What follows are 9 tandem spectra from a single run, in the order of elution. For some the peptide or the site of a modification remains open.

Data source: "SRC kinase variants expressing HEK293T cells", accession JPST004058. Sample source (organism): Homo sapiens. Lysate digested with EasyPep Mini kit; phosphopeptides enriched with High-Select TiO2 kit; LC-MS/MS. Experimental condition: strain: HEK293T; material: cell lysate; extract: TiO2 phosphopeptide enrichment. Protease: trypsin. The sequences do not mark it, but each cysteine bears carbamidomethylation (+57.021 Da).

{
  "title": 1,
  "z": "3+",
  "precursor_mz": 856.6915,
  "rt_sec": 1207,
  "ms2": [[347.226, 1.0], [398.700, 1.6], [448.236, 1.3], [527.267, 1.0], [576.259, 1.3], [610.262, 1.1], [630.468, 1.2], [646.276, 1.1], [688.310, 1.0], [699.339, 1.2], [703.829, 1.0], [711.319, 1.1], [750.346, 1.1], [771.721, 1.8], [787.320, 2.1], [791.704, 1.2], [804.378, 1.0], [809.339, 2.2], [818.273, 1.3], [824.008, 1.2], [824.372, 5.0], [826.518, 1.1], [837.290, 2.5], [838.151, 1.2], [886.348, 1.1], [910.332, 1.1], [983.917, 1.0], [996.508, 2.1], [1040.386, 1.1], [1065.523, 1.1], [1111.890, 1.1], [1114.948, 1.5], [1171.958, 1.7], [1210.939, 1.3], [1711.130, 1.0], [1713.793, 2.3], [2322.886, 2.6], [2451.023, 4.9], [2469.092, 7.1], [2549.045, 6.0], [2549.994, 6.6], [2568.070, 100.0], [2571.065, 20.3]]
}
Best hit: KPDGVKES[Phospho]TESSNTT[Phospho]IEDEDVK, probability 10%; KPDGVKES[Phospho]TESSNT[Phospho]TIEDEDVK, probability 10%; KPDGVKES[Phospho]TESS[Phospho]NTTIEDEDVK, probability 5%; KPDGVKEST[Phospho]ESSNTT[Phospho]IEDEDVK, probability 5%
Marked peaks (first sequence): 1171.958 [y20++], 576.259 [b10++], 2322.886 [b20], 527.267 [b10-H3PO4++], 2568.070 [parent]

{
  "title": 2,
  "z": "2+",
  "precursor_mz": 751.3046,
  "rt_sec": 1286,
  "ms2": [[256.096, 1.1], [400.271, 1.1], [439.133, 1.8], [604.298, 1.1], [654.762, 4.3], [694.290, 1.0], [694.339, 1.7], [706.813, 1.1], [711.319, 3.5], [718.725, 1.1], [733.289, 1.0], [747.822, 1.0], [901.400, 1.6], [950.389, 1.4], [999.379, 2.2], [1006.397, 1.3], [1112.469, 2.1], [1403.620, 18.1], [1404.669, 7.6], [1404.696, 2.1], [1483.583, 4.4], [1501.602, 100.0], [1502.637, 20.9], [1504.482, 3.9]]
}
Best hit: RDS[Phospho]LTGSSDLY[Phospho]K, probability 85%
Formula: C56H94N16O28P2; Error: +3.2 ppm; Explained intensity: 59%; Protein: Pumilio homolog 1 (PUM1, Q14671)
Marked peaks: 950.389 [y8], 439.133 [b3], 999.379 [b9], 1112.469 [b10], 901.400 [b9-H3PO4], 1501.602 [parent]

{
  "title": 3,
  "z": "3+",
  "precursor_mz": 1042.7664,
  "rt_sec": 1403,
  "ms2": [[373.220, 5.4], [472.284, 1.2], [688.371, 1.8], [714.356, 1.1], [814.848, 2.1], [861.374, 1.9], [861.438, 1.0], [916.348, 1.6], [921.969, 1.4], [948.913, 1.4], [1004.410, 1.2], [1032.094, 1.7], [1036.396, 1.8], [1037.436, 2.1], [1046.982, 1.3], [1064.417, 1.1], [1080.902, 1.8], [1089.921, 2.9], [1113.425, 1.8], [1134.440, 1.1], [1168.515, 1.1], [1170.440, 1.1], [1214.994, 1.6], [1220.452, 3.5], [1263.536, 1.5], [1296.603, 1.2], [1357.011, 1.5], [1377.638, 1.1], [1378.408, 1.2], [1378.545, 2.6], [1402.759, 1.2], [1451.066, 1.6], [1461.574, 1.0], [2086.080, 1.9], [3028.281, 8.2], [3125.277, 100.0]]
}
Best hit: KVTSPSSSSSSSSSDSES[Phospho]DDEADVSEVTPR, probability 45%; KVTSPSSSSSSSSSDS[Phospho]ESDDEADVSEVTPR, probability 35%
Marked peaks (first sequence): 373.220 [y3], 472.284 [y4], 688.371 [y6], 1089.921 [y20++], 1220.452 [y23++], 861.438 [b9], 1296.603 [b14], 1170.440 [b23++], 1080.902 [y20-H2O++], 1214.994 [y24-H3PO4++]

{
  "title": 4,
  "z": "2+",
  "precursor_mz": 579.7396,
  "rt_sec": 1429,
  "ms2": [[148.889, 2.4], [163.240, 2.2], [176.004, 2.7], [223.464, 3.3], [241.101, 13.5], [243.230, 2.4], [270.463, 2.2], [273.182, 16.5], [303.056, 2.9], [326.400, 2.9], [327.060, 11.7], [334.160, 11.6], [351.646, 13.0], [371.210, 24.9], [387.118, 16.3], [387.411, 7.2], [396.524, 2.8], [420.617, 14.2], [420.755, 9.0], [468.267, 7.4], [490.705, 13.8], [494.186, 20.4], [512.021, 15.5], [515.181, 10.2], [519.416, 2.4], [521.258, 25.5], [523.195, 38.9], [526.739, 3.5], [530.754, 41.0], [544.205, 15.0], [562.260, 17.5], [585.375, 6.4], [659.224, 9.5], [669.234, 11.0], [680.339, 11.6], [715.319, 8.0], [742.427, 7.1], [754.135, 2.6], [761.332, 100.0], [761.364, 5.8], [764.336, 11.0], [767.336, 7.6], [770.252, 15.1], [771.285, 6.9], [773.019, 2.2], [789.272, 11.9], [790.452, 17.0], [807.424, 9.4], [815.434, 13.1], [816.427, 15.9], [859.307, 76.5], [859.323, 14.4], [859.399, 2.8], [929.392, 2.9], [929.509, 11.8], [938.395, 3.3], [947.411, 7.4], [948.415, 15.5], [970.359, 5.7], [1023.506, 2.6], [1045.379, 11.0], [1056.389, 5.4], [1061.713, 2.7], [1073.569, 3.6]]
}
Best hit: LWAEDS[Phospho]TEK, probability 55%; LWAEDST[Phospho]EK, probability 45%
Protein: Protein phosphatase 1 regulatory subunit 12A (PPP1R12A, O14974)
Marked peaks (first sequence): 544.205 [y4], 659.224 [y5], 859.307 [y7], 1045.379 [y8], 523.195 [y8++], 371.210 [b3], 770.252 [y6-H2O], 761.332 [y7-H3PO4], 947.411 [y8-H3PO4], 530.754 [parent-H3PO4++]

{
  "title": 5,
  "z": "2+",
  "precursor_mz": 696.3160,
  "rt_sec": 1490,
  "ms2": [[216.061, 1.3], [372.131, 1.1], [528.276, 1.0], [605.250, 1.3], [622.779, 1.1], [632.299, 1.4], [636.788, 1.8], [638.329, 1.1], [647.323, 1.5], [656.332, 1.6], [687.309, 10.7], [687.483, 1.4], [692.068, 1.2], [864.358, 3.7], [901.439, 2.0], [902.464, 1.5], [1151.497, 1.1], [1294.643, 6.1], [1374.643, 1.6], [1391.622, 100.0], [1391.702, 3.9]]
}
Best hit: EIERPFETY[Phospho]K, probability 50%; EIERPFET[Phospho]YK, probability 10%
Marked peaks (first sequence): 864.358 [y6], 528.276 [b4], 901.439 [b7], 372.131 [y2-H2O], 622.779 [y9-H2O++], 647.323 [parent-H3PO4++], 687.309 [parent-H2O++], 1391.622 [parent]

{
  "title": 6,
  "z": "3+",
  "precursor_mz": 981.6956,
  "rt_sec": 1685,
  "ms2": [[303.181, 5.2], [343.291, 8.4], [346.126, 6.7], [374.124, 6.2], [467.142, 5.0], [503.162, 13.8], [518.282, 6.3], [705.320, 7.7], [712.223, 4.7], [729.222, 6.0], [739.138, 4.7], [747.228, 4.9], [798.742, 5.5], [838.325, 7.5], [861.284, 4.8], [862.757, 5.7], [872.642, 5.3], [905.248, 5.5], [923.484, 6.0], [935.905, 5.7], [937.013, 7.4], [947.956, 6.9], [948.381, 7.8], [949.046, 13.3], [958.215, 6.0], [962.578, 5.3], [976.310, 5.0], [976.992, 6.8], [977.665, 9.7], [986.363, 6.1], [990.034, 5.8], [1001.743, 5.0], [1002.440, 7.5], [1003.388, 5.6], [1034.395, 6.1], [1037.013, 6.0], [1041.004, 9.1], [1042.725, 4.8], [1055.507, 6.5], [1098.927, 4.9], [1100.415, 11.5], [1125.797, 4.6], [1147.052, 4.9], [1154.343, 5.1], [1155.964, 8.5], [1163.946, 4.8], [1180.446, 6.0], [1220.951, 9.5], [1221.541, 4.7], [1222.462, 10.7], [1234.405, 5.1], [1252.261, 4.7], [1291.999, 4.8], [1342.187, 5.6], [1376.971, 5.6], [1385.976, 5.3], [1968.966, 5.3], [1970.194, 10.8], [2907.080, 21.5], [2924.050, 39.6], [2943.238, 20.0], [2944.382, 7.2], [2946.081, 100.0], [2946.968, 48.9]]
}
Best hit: EDEEDEEDDDVS[Phospho]HVDEEDCLGVQR, probability 60%
Marked peaks: 303.181 [y2], 1034.395 [y17++], 1098.927 [y18++], 1220.951 [y20++], 374.124 [b3], 503.162 [b4], 747.228 [b6], 729.222 [b6-H2O], 346.126 [a3], 949.046 [parent-H3PO4+++]

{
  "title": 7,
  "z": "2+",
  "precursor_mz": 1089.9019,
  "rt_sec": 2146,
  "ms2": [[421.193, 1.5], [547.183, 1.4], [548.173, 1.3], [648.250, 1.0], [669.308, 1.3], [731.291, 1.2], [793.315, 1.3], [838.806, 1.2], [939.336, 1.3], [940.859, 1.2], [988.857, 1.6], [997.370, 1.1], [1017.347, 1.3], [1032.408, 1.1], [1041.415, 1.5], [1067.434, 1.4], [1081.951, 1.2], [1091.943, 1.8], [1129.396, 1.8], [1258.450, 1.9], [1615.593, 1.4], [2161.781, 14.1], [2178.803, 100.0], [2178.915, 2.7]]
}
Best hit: WDFDTQEEY[Phospho]SEYMNNK, probability 45%; WDFDTQEEYS[Phospho]EYMNNK, probability 40%
Protein: Protein Red (IK, Q13123)
Marked peaks (first sequence): 669.308 [y5], 1615.593 [y12], 939.336 [y14++], 793.315 [b6], 421.193 [a3], 2178.803 [parent]

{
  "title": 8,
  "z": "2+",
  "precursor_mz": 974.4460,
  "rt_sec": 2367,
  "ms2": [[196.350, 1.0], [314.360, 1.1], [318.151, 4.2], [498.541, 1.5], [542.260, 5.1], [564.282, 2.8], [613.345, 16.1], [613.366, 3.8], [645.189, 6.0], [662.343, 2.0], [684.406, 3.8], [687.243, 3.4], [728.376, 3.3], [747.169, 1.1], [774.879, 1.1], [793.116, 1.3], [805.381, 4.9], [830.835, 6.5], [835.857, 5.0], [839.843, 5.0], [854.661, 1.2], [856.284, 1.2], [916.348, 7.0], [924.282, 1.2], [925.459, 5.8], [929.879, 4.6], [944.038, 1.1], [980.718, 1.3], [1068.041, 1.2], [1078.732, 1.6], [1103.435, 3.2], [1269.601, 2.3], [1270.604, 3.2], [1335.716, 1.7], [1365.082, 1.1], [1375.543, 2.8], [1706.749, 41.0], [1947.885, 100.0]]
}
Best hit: LQPSSS[Phospho]PENSLDPFPPR, probability 30%; LQPSSSPENS[Phospho]LDPFPPR, probability 15%; LQPSS[Phospho]SPENSLDPFPPR, probability 10%; LQPS[Phospho]SSPENSLDPFPPR, probability 5%
Marked peaks (first sequence): 613.345 [y5], 728.376 [y6], 1706.749 [y15], 925.459 [parent-H3PO4++], 1947.885 [parent]

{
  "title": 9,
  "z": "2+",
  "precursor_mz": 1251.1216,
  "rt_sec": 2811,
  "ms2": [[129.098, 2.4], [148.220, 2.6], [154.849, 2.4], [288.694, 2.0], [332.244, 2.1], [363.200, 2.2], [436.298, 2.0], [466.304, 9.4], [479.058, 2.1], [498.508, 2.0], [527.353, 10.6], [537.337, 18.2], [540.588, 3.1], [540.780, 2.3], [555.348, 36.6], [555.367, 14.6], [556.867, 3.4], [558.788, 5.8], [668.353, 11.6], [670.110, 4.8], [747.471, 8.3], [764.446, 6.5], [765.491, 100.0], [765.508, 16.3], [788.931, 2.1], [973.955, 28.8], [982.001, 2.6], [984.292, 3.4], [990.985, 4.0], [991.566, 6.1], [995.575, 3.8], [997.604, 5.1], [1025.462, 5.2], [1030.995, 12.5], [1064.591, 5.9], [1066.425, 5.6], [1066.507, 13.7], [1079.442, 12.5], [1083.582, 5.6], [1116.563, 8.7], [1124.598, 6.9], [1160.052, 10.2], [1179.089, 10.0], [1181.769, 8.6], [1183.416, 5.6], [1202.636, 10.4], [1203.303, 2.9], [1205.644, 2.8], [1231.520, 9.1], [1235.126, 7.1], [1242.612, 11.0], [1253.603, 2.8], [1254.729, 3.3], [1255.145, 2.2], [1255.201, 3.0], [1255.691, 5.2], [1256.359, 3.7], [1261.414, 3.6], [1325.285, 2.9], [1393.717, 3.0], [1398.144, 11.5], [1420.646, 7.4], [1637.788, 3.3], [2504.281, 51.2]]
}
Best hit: ASLVALPEQTAS[Phospho]EEETPPPLLTK, probability 75%; ASLVALPEQTASEEET[Phospho]PPPLLTK, probability 10%
Protein: Apoptotic chromatin condensation inducer in the nucleus (ACIN1, Q9UKV3)
Marked peaks (first sequence): 765.491 [y7], 995.575 [y9], 1124.598 [y10], 1420.646 [y12], 973.955 [y17++], 555.348 [b6], 747.471 [y7-H2O], 1393.717 [y13-H3PO4], 537.337 [b6-H2O], 527.353 [a6], 1242.612 [parent-NH3++]